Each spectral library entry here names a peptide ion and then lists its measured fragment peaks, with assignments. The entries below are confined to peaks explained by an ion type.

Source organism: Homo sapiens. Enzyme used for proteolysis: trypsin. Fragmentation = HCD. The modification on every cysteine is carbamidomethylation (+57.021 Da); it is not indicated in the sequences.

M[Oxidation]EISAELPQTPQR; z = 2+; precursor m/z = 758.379
- 101.072; 10 [Imm-Q]
- 175.119; 22 [y_1]
- 249.091; 13 [a_2]
- 259.075; 11 [b_2-H2O]
- 277.086; 42 [b_2]
- 326.171; 11 [b_3-CH4SO]
- 372.159; 4 [b_3-H2O]
- 390.169; 55 [b_3]
- 400.231; 16 [y_3]
- 726.389; 100 [y_6]
- 839.471; 28 [y_7]
- 968.517; 26 [y_8]
- 1039.553; 19 [y_9]
- 1126.587; 83 [y_10]
- 1239.672; 19 [y_11]
P(correct): 99%

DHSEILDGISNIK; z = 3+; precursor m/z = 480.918
- 102.056; 6 [Imm-E]
- 110.072; 8 [Imm-H]
- 129.103; 20 [y_1-H2O]
- 130.087; 14 [y_1-NH3]
- 143.118; 20 [internal-GI-CO]
- 147.113; 26 [y_1]
- 171.113; 8 [internal-GI]
- 183.114; 8 [internal-IS-H2O]
- 201.124; 27 [internal-IS]
- 202.083; 24 [internal-SN]
- 215.139; 6 [internal-EI-CO]
- 225.099; 5 [a_2]
- 229.119; 14 [internal-LD]
- 240.135; 15 [internal-GIS-H2O]
- 243.134; 4 [internal-EI]
- 253.094; 53 [b_2]
- 258.146; 8 [internal-GIS]
- 260.197; 13 [y_2]
- 286.141; 7 [internal-LDG]
- 287.682; 4 [y_5^2]
- 315.167; 7 [internal-ISN]
- 322.116; 13 [b_3-H2O]
- 340.126; 13 [b_3]
- 357.213; 5 [y_3-NH3]
- 374.241; 9 [y_3]
- 441.174; 5 [a_4]
- 444.247; 5 [y_4-NH3]
- 451.157; 27 [b_4-H2O]
- 461.273; 92 [y_4]
- 469.168; 87 [b_4]
- 554.258; 22 [a_5]
- 564.241; 15 [b_5-H2O]
- 574.358; 13 [y_5]
- 582.253; 100 [b_5]
- 631.380; 40 [y_6]
- 677.328; 3 [b_6-H2O]
- 695.338; 16 [b_6]
- 728.396; 15 [y_7-H2O]
- 746.406; 54 [y_7]
- 810.360; 4 [b_7]
- 867.389; 7 [b_8]
P(correct): 99%

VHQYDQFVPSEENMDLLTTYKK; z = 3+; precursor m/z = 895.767
- 101.071; 6 [Imm-Q]
- 110.071; 12 [Imm-H]
- 120.081; 87 [Imm-F]
- 129.102; 23 [y_1-H2O]
- 136.075; 6 [Imm-Y]
- 147.112; 9 [y_1]
- 157.097; 8 [internal-PS-CO]
- 167.081; 9 [internal-PS-H2O]
- 185.092; 15 [internal-PS]
- 209.139; 8 [a_2]
- 237.134; 62 [b_2]
- 244.092; 8 [internal-DQ]
- 266.124; 6 [internal-HQ]
- 275.207; 13 [y_2]
- 292.165; 9 [internal-YK]
- 296.124; 16 [internal-PSE-H2O]
- 314.134; 12 [internal-PSE]
- 365.192; 34 [b_3]
- 386.174; 12 [b_6^2]
- 391.162; 5 [internal-DQF]
- 407.155; 7 [internal-QYD]
- 438.270; 10 [y_3]
- 443.177; 21 [internal-PSEE]
- 459.709; 9 [b_7^2]
- 528.255; 8 [b_4]
- 539.319; 13 [y_4]
- 557.221; 14 [internal-PSEEN]
- 640.366; 25 [y_5]
- 643.282; 15 [b_5]
- 753.446; 18 [y_6]
- 754.318; 6 [b_6-NH3]
- 771.340; 66 [b_6]
- 786.377; 6 [y_13^2]
- 825.909; 9 [y_14-H2O^2]
- 826.400; 16 [y_14-NH3^2]
- 834.909; 68 [y_14^2]
- 866.529; 17 [y_7]
- 890.415; 17 [a_7]
- 900.395; 6 [b_7-H2O]
- 901.380; 11 [b_7-NH3]
- 918.408; 100 [b_7]
- 981.561; 25 [y_8]
- 989.484; 11 [a_8]
- 1000.450; 8 [b_8-NH3]
- 1017.478; 73 [b_8]
- 1112.606; 13 [y_9]
- 1226.639; 17 [y_10]
- 1355.693; 10 [y_11]
- 1484.724; 6 [y_12]
- 1571.770; 8 [y_13]
- 1651.782; 9 [y_14-NH3]
- 1668.815; 58 [y_14]
P(correct): 99%